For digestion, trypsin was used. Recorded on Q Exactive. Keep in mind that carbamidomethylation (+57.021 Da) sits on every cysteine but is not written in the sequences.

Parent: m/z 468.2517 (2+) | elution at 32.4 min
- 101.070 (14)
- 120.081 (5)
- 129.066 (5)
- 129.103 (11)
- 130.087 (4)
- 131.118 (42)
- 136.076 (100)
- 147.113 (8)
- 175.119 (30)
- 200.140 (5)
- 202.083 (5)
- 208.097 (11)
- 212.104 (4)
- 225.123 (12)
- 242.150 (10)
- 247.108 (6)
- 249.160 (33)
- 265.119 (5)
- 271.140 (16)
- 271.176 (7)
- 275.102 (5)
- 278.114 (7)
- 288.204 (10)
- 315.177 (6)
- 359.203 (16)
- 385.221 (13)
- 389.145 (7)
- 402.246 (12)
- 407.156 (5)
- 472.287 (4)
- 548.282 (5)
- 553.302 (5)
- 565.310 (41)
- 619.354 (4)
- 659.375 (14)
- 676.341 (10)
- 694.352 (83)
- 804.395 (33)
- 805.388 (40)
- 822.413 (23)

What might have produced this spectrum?
LQEYNLR, almost certain

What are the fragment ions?
136.076 Y immonium | 694.352 y5 | 565.310 y4 | 805.388 y6-NH3 | 804.395 y6-H2O | 175.119 y1 | 822.413 y6 | 101.070 Q immonium | 385.221 y3-NH3 | 402.246 y3 | 225.123 b2-NH3 | 676.341 y5-H2O | 242.150 b2 | 288.204 y2 | 278.114 internal YN | 389.145 internal EYN-H2O | 271.176 y2-NH3 | 548.282 y4-NH3 | 407.156 internal EYN